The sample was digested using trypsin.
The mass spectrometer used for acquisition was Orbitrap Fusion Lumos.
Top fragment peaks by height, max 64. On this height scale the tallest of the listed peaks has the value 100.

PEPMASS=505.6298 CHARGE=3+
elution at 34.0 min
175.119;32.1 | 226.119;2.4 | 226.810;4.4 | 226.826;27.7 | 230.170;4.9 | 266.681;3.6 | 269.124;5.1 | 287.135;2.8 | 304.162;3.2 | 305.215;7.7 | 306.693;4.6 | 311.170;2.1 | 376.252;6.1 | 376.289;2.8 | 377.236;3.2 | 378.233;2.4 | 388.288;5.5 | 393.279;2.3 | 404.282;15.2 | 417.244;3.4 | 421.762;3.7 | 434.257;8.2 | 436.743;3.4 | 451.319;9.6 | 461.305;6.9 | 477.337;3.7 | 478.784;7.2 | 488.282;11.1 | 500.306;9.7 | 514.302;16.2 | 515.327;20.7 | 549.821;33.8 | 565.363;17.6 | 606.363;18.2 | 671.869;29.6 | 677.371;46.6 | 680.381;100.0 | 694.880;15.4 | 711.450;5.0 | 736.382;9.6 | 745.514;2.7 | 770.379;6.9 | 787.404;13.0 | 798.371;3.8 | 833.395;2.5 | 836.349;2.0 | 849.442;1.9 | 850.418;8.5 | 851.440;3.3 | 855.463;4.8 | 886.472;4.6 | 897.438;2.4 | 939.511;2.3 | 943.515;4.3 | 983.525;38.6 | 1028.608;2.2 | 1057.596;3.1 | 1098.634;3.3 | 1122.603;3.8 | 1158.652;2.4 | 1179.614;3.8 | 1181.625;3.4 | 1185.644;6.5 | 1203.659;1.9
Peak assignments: y1 (175.119), b2^2 (266.681), y2-17 (287.135), y2 (304.162), tag ion (305.215), b3-17^2 (306.693), PVN internal (311.170), b1 (376.252), y3 (417.244), b5^2 (421.762), b6^2 (478.784), y4 (488.282), b7^2 (514.302), b2-17 (515.327), b8^2 (549.821), b9^2 (606.363), b4-17 (711.450), y7-17 (770.379), y7 (787.404), y8 (886.472), y9 (983.525), b8 (1098.634), y10-17 (1122.603)
Leading candidate: [+304.2071]-ARPVNNAALER
P(correct): 99%
PTMs: a TMTpro tag on the N-terminus; Calculated mass: 1513.8650 Da; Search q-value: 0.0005; Neutral mass: 1513.868 Da